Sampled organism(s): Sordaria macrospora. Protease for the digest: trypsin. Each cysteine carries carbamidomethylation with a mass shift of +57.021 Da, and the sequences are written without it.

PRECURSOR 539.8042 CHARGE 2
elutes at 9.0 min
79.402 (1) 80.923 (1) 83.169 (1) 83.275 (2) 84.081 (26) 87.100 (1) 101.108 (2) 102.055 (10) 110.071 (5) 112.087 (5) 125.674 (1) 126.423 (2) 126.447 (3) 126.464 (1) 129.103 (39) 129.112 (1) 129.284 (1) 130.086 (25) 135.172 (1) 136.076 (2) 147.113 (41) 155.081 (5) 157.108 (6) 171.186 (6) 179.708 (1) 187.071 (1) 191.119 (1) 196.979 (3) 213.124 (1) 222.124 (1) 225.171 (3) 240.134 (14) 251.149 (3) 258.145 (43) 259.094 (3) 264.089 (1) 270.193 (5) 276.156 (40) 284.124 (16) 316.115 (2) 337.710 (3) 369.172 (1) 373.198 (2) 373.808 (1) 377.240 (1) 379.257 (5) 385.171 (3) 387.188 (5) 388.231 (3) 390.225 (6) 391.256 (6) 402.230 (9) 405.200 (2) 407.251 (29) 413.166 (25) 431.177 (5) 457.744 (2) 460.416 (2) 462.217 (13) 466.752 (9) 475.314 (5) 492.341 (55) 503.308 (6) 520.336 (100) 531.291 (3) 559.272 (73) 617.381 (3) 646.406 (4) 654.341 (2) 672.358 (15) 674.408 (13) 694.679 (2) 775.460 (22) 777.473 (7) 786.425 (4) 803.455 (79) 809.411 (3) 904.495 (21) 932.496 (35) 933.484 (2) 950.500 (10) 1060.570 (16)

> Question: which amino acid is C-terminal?
Lysine, symbol K.

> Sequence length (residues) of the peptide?
It has 9 residues.

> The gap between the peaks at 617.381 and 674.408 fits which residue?
Spacing 57.027 -> glycine (G), residue mass 57.021.

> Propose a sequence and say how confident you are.
RLHLPGEEK
Match probability: 99%

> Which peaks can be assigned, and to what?
imm. K-NH3 = 84.081 | imm. K = 101.108 | imm. E = 102.055 | imm. H = 110.071 | imm. R-NH3 = 112.087 | y1-H2O = 129.103 | a1 = 129.112 | y1-NH3 = 130.086 | y1 = 147.113 | internal-PG = 155.081 | internal-GE = 187.071 | internal-LH = 251.149 | y2-H2O = 258.145 | internal-EE = 259.094 | b2 = 270.193 | y2 = 276.156 | internal-PGE = 284.124 | internal-GEE = 316.115 | b6(2+) = 337.710 | a3 = 379.257 | y3-H2O = 387.188 | b3-NH3 = 390.225 | b7(2+) = 402.230 | y3 = 405.200 | b3 = 407.251 | internal-PGEE = 413.166 | b8-H2O(2+) = 457.744 | y4 = 462.217 | b8(2+) = 466.752 | a4 = 492.341 | b4-NH3 = 503.308 | b4 = 520.336 | parent-NH3(2+) = 531.291 | y5 = 559.272 | b5 = 617.381 | y6-H2O = 654.341 | y6 = 672.358 | b6 = 674.408 | a7 = 775.460 | b7-NH3 = 786.425 | b7 = 803.455 | y7 = 809.411 | y8-H2O = 904.495 | b8 = 932.496